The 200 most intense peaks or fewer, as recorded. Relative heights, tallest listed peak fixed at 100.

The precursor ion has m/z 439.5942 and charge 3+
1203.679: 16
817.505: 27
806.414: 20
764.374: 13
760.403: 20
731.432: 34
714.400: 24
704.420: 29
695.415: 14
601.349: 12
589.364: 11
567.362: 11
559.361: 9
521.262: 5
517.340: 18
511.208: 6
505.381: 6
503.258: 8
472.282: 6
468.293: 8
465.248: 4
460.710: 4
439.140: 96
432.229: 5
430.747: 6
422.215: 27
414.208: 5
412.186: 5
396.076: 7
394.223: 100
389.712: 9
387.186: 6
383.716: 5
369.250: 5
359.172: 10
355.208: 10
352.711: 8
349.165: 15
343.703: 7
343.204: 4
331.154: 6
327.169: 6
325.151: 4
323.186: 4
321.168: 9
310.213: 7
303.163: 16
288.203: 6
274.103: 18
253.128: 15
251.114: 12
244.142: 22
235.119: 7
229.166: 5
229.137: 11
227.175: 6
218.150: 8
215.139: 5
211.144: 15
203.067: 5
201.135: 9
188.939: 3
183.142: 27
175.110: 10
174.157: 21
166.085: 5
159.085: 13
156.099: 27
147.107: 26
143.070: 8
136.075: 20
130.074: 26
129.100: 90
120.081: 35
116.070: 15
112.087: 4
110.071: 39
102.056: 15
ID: ISDAIIHVLHAK, high, 90%
Modified residues: none
Elemental formula: C60H101N17O16
Mass error: -0.3 ppm
Intensity explained: 13%
Bond coverage: 8 of 11
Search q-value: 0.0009
Order not fixed by the main ion series: S2-A4, A11-K12
Annotated peaks: imm. H 110.071, y2 218.150, y6++ 352.711, y3 355.208, b4 387.186, y4 468.293, y5 567.362, y6 704.420, y7 817.505, y11 1203.679

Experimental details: The peptides come from proteins digested with trypsin.